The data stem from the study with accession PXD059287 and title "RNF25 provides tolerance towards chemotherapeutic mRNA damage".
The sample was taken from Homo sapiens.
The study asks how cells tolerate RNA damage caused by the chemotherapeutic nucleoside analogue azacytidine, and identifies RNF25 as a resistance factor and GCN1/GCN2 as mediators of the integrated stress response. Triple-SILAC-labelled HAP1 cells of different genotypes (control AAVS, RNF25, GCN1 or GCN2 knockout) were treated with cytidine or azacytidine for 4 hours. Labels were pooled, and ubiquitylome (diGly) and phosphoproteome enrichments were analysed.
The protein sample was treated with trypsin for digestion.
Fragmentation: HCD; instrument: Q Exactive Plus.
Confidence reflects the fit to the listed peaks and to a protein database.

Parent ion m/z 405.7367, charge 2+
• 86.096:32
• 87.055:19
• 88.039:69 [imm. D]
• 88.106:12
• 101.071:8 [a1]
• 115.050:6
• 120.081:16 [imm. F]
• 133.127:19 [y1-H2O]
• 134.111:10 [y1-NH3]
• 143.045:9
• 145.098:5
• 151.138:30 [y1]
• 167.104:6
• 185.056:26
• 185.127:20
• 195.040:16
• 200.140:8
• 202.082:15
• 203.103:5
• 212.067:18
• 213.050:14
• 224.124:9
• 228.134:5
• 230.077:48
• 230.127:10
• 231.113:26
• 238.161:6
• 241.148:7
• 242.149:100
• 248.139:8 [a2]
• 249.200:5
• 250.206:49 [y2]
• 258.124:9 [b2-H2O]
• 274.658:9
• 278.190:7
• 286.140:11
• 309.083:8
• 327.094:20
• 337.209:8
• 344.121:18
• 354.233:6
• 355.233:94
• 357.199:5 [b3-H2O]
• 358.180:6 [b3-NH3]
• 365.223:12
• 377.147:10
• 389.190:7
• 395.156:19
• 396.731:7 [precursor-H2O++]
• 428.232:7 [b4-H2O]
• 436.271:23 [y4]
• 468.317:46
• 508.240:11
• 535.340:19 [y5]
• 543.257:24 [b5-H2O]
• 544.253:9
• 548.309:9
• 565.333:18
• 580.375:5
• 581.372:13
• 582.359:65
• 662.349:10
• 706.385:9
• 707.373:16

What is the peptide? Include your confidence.
QFVADVK[Label:2H(4)] - 99%

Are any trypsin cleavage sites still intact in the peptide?
No missed sites.

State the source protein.
Protein SGT1 homolog (SUGT1, Q9Y2Z0), residues 268 to 274.

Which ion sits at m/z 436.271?
At m/z 436.271: y4, corresponding to the last 4 residues (ADVK), charge 1+.